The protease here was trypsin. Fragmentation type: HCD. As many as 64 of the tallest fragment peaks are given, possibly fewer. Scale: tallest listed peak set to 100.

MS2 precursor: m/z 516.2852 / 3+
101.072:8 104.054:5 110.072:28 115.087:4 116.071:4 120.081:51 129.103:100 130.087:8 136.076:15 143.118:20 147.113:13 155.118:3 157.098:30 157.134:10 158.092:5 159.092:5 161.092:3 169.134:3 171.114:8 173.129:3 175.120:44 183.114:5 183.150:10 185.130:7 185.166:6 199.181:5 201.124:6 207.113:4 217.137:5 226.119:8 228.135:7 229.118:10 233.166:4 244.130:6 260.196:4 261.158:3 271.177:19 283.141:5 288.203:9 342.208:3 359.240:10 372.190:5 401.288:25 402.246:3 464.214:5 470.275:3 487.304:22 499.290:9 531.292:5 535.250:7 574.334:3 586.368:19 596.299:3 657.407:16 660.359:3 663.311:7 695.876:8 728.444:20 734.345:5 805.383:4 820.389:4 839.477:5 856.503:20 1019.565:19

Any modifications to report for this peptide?
Yes, this peptide carries carbamylation on the N-terminus.

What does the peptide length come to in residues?
14 residues long.

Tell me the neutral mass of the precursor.
1545.834 Da, calculated as (m/z − 1.00728) × 3.

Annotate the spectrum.
175.120 y1
288.203 y2
359.240 y3
487.304 y4
586.368 y5
657.407 y6
728.444 y7
856.503 y8
1019.565 y9
574.334 y10++
660.359 y12++
695.876 y13++
157.098 b1
228.135 b2
158.092 y1-NH3
271.177 y2-NH3
470.275 y4-NH3
839.477 y8-NH3
129.103 a1
143.118 int. AV-CO
157.134 int. AL-CO
171.114 int. AV
185.130 int. AL
244.130 int. DK
372.190 int. AGDK
464.214 int. GDKY
535.250 int. DKYQ
101.072 immonium Q
136.076 immonium Y

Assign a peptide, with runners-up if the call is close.
* [+43.0058]-LAGDKYQAAVQALR (99%)

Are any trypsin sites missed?
Count: 1. Location: after K5.

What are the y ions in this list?
y1, y2, y3, y4, y5, y6, y7, y8, y9, y10, y12 and y13.

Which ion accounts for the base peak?
The peak at m/z 129.103 belongs to a1, i.e. the first residue (L), charge 1+, minus CO.